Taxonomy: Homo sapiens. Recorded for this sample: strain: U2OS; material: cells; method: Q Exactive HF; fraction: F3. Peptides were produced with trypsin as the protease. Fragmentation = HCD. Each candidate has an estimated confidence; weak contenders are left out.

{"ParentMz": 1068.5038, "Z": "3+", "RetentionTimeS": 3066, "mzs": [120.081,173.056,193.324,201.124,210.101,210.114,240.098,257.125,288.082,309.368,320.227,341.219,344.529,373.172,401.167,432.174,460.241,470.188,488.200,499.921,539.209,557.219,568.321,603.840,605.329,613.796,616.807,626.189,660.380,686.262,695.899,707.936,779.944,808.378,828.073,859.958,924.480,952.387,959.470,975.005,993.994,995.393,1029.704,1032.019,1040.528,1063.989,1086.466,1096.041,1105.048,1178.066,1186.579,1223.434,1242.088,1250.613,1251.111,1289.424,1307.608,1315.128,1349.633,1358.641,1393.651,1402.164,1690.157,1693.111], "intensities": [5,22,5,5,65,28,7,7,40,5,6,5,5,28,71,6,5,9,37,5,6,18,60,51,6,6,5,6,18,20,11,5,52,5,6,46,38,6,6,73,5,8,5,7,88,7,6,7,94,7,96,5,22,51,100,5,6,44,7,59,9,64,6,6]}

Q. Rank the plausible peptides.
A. {"(+43.01)-EDLSSEQYEMTEC(+57.02)PAALAPVRPTHSSVR": "99%"}

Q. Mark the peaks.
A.
y10++ 568.321
y11++ 603.840
y12++ 660.380
y13++ 695.899
y15++ 779.944
y16++ 859.958
y17++ 924.480
y18++ 975.005
y19++ 1040.528
y20++ 1105.048
y21++ 1186.579
y22++ 1250.613
y23++ 1315.128
y24++ 1358.641
y25++ 1402.164
b1 173.056
b2 288.082
b3 401.167
b4 488.200
b8 995.393
y19-NH3++ 1032.019
y20-H2O++ 1096.041
y21-NH3++ 1178.066
y22-NH3++ 1242.088
y24-H2O++ 1349.633
y25-NH3++ 1393.651
b4-H2O 470.188
b5-H2O 557.219
b6-H2O 686.262
a3 373.172
int(LS) 201.124
int(SSEQ) 432.174
y22++ isotope 1251.111